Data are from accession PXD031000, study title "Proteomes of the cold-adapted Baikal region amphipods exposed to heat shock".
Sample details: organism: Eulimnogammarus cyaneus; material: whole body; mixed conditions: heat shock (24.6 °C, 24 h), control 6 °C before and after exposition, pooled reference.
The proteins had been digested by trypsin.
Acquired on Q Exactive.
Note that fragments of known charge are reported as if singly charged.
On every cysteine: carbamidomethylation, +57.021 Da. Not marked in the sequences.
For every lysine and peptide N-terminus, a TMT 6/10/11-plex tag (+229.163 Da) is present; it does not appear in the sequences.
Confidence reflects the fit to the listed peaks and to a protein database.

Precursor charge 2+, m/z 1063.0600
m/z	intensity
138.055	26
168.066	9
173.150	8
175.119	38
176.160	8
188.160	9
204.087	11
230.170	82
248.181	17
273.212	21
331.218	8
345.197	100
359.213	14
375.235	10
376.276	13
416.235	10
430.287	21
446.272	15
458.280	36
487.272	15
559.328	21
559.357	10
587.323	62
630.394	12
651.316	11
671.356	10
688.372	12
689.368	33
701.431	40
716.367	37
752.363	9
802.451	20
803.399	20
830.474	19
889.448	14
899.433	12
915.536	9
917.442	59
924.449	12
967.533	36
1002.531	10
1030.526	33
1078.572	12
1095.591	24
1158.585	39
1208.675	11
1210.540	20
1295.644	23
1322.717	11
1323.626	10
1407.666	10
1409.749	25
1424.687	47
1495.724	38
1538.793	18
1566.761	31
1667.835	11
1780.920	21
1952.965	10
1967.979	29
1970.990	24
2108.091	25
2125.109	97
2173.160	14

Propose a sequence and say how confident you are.
DLEESNIQHEAALASLR
Certainty: 99%
Other contenders: none

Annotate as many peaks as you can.
y1	175.119
tag ion	230.170
b1	345.197
y3	375.235
a2	430.287
y4	446.272
b2	458.280
a3	559.328
y5	559.357
b3	587.323
y6	630.394
a4	688.372
y7	701.431
b4	716.367
b5	803.399
y8	830.474
a6	889.448
b6-H2O	899.433
b6	917.442
y9	967.533
a7	1002.531
b7	1030.526
y10-NH3	1078.572
y10	1095.591
b8	1158.585
y11	1208.675
b9	1295.644
y12	1322.717
b10-NH3	1407.666
y13	1409.749
b10	1424.687
b11	1495.724
y14	1538.793
b12	1566.761
y15	1667.835
y16	1780.920
p	2125.109

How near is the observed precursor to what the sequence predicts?
m/z calculated: 1063.0580. Resulting error: +1.9 ppm.

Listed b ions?
b1, b2, b3, b4, b5, b6, b7, b8, b9, b10, b11 and b12.

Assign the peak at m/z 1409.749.
m/z 1409.749: y13, the last 13 residues (SNIQHEAALASLR), charge 1+.

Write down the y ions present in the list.
y1, y3, y4, y5, y6, y7, y8, y9, y10, y11, y12, y13, y14, y15 and y16.